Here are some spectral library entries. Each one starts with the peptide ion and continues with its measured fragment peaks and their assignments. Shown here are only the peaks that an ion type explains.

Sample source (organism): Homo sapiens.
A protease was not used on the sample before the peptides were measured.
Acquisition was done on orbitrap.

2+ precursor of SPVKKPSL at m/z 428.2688
1) (60.045 60) a1
2) (70.066 709) P immonium
3) (72.082 359) V immonium
4) (84.082 177) K-NH3 immonium
5) (86.097 264) L/I immonium
6) (132.103 108) y1
7) (157.098 207) a2
8) (169.134 62) internal PV-CO
9) (185.093 153) b2
10) (197.129 46) internal PV
11) (257.198 37) internal KK
12) (284.161 40) b3
13) (316.187 88) y3
14) (362.722 49) b7++
15) (444.282 46) y4
16) (540.353 26) b5
17) (572.377 134) y5
18) (637.405 97) b6
19) (671.445 132) y6
20) (750.488 70) y7-H2O
21) (768.499 635) y7
22) (855.531 1000) p
Confidence: 99%

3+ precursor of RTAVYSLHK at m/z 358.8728
1) (84.081 491) K-NH3 immonium
2) (86.097 151) L/I immonium
3) (110.072 528) H immonium
4) (129.102 477) y1-H2O
5) (130.086 241) y1-NH3
6) (136.076 1000) Y immonium
7) (147.113 339) y1
8) (258.156 75) b2
9) (266.161 133) y2-H2O
10) (284.171 291) y2
11) (301.199 144) a3
12) (324.179 89) y5++
13) (329.193 901) b3
14) (338.181 138) internal SLH
15) (397.256 83) y3
16) (400.266 378) a4
17) (428.261 884) b4
18) (484.288 434) y4
19) (629.343 85) y5-H2O
20) (647.351 364) y5
Confidence: 99%